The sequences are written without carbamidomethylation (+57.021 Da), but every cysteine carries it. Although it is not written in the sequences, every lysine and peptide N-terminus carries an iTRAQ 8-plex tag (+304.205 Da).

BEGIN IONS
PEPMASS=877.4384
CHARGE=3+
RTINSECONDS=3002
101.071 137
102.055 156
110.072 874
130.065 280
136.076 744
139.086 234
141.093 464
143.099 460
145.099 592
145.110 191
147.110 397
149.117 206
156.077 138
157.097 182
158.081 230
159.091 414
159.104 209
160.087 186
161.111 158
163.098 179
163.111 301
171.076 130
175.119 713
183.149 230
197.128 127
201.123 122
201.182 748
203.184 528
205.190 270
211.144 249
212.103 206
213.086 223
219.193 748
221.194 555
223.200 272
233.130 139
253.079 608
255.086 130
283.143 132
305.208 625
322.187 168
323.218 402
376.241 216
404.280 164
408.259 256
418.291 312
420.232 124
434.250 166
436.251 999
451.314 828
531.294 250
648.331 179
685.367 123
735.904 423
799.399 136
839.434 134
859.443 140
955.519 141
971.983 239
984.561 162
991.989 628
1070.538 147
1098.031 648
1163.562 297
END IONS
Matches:
* MPDHEMDQILSNIRDENLR [90%]
Modified residues: only the fixed ones | Chemical formula: C102[13C]7H180N33[15N]O37S2 | Theoretical neutral mass: 2629.2895 Da | Mass error: +1.5 ppm | Intensity explained: 25% | Cleavages seen: 5 of 18 | Protein match: U5 small nuclear ribonucleoprotein 200 kDa helicase (C7M84_022052, A0A3R7Q335) | Location: 1583-1601 | Protein's organism: Penaeus vannamei | Neutral mass: 2629.293 Da | Order taken from the database: P2-D3, H4-D7, Q8-D15, E16-L18
Labelled peaks: 101.071 = Imm-Q, 102.055 = Imm-E, 110.072 = Imm-H, 175.119 = y1+, 408.259 = a1+, 436.251 = b1+, 531.294 = y4+, 648.331 = b3+, 735.904 = y12++, 991.989 = y16++, 1098.031 = y18++

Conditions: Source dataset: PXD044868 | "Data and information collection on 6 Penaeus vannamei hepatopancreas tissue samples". The biological material was derived from Penaeus vannamei. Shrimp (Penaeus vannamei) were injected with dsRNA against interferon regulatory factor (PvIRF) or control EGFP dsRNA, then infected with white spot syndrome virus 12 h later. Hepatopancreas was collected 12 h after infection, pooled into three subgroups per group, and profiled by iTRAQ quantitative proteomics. Recorded for this sample: material: hepatopancreas; treatment: white spot syndrome virus infection; time: 12 h post infection. Digest: trypsin. Instrument for these spectra: Q Exactive HF.